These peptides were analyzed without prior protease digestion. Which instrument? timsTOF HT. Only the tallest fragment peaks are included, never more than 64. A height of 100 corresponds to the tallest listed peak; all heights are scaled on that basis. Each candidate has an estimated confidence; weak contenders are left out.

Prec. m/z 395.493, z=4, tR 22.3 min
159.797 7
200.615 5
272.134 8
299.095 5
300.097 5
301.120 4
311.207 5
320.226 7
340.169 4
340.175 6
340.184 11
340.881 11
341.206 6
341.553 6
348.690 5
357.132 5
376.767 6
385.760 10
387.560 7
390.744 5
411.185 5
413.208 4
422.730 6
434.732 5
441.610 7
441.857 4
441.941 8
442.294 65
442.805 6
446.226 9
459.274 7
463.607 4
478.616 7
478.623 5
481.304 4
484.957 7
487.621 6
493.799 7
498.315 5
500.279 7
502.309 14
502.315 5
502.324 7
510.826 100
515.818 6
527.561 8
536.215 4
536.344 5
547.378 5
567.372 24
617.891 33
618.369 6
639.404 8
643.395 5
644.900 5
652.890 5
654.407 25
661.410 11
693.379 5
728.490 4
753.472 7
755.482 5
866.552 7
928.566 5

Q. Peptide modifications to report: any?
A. No.

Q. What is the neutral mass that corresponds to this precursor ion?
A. Subtract 1.00728 from the m/z and multiply the result by 4: 1577.943 Da.

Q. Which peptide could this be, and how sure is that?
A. KESTLHLVLRLRGG
Match probability: 99%
Alternatives: nothing close

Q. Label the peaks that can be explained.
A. 272.13 -> y3-NH3 | 340.18 -> b6-NH3++ | 340.88 -> y9+++ | 341.21 -> b9+++ | 348.69 -> b6++ | 385.76 -> y7++ | 442.29 -> y8++ | 446.23 -> b4 | 502.31 -> b9-H2O++ | 510.83 -> y9++ | 567.37 -> y10++ | 617.89 -> y11++ | 652.89 -> y12-NH3++ | 654.41 -> y6-NH3 | 661.41 -> y12++ | 753.47 -> y7-NH3 | 866.55 -> y8-NH3

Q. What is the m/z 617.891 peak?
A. The signal at m/z 617.891 is annotated y11++: the last 11 residues (TLHLVLRLRGG), charge 2+.

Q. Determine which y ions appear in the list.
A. y7, y8, y9, y10, y11 and y12.